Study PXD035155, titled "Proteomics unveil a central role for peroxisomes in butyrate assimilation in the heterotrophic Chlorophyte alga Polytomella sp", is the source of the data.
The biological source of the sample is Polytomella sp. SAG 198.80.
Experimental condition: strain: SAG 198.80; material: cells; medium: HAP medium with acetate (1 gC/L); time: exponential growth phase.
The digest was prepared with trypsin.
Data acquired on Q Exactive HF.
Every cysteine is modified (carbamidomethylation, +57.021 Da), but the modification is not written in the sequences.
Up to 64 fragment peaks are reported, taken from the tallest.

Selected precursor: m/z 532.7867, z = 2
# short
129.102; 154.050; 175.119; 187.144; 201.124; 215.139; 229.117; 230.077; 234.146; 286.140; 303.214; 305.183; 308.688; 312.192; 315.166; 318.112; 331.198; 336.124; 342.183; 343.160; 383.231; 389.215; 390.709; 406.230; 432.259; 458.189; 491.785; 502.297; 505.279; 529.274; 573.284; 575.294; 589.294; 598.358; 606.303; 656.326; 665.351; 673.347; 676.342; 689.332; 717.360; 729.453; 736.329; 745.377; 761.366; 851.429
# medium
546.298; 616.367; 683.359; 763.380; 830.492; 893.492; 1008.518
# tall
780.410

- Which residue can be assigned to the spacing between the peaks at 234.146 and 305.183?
  The match is alanine (A): gap 71.037, residue mass 71.037.

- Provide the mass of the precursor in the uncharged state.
  It comes to 1063.559 Da, via (m/z − 1.00728) × 2.

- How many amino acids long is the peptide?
  Number of residues: 10.

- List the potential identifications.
  SM[+15.9949]TLPLTASK (prob. 0.99)

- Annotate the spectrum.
  y6 (616.367), y4 (406.230), y7 (729.453), b3 (336.124), b3-H2O (318.112), y6-H2O (598.358), y1-H2O (129.102), y2 (234.146), y3 (305.183), y6^2 (308.688)

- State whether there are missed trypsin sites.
  No site was missed.

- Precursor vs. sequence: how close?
  The calculated m/z is 532.7864, so the error is +0.5 ppm.